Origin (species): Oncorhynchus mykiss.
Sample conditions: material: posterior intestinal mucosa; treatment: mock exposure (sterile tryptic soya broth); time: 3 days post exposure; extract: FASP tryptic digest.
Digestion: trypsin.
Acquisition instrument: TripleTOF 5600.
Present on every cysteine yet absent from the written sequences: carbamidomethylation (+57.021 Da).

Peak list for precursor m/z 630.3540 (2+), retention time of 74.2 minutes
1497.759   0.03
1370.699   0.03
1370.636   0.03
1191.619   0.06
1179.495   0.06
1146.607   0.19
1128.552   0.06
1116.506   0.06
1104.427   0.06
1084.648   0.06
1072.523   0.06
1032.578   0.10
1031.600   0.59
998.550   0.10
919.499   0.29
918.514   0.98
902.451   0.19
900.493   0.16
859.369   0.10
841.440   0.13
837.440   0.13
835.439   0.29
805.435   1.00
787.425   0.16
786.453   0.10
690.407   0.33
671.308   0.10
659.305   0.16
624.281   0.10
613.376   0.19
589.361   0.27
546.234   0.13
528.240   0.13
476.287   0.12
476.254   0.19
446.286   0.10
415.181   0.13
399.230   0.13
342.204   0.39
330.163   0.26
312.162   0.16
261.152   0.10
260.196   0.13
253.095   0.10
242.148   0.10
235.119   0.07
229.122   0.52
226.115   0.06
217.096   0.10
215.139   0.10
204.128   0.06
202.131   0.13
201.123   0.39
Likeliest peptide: LDILDTLSEIK
ID confidence: 90%
Elemental formula: C56H98N12O20; Mass error: -6.8 ppm; Intensity explained: 53%; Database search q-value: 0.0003; Measured neutral mass: 1258.693 Da; Order not shown by the fragments: L7-E9, I10-K11
Peak identities:
- 260.196: y2
- 589.361: y5
- 690.407: y6
- 805.435: y7
- 918.514: y8
- 1031.600: y9
- 1146.607: y10
- 229.122: b2
- 342.204: b3
- 787.425: y7-H2O
- 900.493: y8-H2O
- 201.123: a2
- 215.139: TL internal